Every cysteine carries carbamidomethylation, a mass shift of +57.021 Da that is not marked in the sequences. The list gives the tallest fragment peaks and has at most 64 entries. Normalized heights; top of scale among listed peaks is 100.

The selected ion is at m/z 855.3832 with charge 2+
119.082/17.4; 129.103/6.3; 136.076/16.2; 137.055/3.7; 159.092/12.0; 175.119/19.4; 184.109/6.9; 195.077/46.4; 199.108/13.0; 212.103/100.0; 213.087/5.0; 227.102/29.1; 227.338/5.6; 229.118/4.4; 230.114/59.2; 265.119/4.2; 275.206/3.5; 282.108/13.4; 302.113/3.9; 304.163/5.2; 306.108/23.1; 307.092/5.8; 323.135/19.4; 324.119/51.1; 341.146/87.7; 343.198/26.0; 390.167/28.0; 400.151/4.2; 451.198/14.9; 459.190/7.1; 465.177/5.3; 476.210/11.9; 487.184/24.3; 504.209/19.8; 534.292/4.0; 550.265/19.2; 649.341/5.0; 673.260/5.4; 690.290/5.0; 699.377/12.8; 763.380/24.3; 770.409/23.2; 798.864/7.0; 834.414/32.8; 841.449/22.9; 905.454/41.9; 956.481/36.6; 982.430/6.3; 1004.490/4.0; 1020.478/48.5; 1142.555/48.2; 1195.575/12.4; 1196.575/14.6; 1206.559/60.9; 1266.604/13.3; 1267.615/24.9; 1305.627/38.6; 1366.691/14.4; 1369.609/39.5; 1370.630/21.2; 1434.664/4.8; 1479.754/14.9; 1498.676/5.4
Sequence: NPEYWDAANVVM[+15.9949]ER (confidence 0.99)
Modifications: oxidation on M12 | Calculated monoisotopic mass: 1708.7515 Da | Precursor error: +0.2 ppm | Matched intensity: 73% | Bonds covered: 12 of 13 | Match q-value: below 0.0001 | Measured neutral mass: 1708.752 Da | Order not fixed by the main ion series: N1-P2
Fragment assignments: y1+ +R 175.12, y2+ +E 304.16, y3+ +M[+15.9949] 451.20, y4+ +V 550.27, y5+ +V 649.34, y6+ +N 763.38, y7+ +A 834.41, y8+ +A 905.45, y9+ +D 1020.48, y10+ +W 1206.56, y11+ +Y 1369.61, y12+ +E 1498.68, b2+ +NP 212.10, b3+ +E 341.15, b4+ +Y 504.21, b5+ +W 690.29, y6-CH4SO+ 699.38, y8-CH4SO+ 841.45, y9-CH4SO+ 956.48, y10-CH4SO+ 1142.56, y11-CH4SO+ 1305.63, y12-CH4SO+ 1434.66, b2-NH3+ 195.08, b3-H2O+ 323.14, b3-NH3+ 324.12, b4-NH3+ 487.18, b5-NH3+ 673.26, a2+ 184.11, internal-PE-CO 199.11, internal-PE 227.10, internal-WD 302.11, internal-PEY 390.17, internal-YWD 465.18, Imm-Y 136.08, Imm-W 159.09

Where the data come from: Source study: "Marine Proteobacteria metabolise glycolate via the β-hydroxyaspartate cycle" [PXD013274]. Origin (species): Paracoccus denitrificans PD1222. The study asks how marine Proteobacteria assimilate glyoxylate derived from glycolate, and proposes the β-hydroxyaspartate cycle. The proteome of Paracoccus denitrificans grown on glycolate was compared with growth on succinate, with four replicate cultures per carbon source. enzyme=trypsin. The mass spectrometer was Q Exactive.